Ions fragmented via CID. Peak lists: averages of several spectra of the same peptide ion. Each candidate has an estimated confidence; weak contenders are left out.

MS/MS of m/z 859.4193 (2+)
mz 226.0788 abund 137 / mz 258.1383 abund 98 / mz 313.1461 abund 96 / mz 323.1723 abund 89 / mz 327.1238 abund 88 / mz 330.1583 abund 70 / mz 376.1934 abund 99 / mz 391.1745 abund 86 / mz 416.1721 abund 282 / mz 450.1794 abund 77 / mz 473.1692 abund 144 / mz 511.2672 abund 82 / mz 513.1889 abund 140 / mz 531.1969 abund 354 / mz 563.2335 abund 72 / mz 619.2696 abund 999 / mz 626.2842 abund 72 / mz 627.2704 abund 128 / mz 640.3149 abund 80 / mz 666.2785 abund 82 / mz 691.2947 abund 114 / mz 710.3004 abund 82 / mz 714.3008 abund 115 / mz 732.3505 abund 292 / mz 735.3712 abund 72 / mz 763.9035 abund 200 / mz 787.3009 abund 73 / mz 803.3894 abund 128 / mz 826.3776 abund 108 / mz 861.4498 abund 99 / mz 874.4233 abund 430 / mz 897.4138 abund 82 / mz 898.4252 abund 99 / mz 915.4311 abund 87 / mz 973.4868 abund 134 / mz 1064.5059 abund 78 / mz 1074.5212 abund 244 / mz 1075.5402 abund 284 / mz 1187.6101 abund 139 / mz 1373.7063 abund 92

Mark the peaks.
y(3) 391.1745
y(5) 619.2696
y(6) 732.3505
y(7) 803.3894
y(8) 874.4233
y(9) 973.4868
y(10) 1074.5212
y(11) 1187.6101
y(13) 1373.7063
b(4) 416.1721
b(5) 531.1969
b(9) 915.4311
y(2)-H2O 258.1383
y(14)-H2O++ 735.3712
b(3)-H2O 327.1238
b(5)-H2O 513.1889
b(8)-H2O 826.3776
b(9)-H2O 897.4138
DIT internal 330.1583
PMDE internal 473.1692
y(10) isotope 1075.5402

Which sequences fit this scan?
1) ETNADITVAALPMDEK | 99%

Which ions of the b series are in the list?
b4, b5 and b9.

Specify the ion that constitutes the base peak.
Ion: y(5). m/z: 619.2696. Corresponds to the last 5 residues (PMDEK), charge 1+.